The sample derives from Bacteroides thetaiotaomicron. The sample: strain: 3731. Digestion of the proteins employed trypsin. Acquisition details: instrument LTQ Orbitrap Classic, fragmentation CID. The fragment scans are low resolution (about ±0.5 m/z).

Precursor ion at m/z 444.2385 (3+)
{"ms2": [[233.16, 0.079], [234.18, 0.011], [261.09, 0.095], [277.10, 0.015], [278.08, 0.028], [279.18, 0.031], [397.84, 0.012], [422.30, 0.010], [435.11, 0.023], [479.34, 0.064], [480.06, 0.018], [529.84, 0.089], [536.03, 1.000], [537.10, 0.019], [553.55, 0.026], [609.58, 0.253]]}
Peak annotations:
479.34 y7 2+
536.03 y8 2+ +L
609.58 y9 2+ +F
261.09 b2 +IF
233.16 a2
Call: IFLYKEDFQK
Chance of being right: 0.99
Runners-up: none found
Elemental formula: C65H95N13O17; Calculated mass: 1329.6969 Da; Precursor error: -2.4 ppm; Intensity explained: 84%; Bond coverage: 3 of 9; Residues whose order the peaks leave open: Y4-K10